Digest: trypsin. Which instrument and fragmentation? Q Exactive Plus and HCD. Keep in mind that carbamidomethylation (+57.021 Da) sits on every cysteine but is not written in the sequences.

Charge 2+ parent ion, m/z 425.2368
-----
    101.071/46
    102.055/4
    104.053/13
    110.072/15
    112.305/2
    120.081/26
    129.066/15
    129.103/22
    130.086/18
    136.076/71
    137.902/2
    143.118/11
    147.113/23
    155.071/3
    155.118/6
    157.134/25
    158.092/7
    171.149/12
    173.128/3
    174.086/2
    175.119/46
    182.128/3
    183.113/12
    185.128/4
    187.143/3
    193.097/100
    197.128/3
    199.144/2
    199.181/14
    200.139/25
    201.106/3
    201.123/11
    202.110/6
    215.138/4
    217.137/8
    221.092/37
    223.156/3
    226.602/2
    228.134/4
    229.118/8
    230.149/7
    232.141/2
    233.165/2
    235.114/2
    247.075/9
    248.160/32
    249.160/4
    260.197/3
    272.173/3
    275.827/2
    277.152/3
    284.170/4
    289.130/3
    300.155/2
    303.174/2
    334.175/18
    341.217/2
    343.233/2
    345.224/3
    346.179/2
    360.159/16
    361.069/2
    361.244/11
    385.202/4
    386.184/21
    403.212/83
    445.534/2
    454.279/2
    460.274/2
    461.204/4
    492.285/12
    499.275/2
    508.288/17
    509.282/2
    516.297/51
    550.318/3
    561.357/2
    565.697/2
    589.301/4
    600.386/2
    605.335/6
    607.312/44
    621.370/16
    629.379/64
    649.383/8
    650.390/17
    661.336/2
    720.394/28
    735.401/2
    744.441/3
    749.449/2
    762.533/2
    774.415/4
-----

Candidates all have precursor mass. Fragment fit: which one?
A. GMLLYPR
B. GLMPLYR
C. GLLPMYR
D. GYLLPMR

D - GYLLPMR. Matched ions (b and y): 2 for A, 1 for B, 1 for C and 6 for D.

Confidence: 90%
Fragment matches: 175.12 -> y(1); 403.21 -> y(3); 516.30 -> y(4); 629.38 -> y(5); 221.09 -> b(2); 334.18 -> b(3); 158.09 -> y(1)-NH3; 289.13 -> y(2)-NH3; 385.20 -> y(3)-H2O; 386.18 -> y(3)-NH3; 193.10 -> a(2); 249.16 -> int(YL-CO); 277.15 -> int(YL); 104.05 -> imm(M); 136.08 -> imm(Y)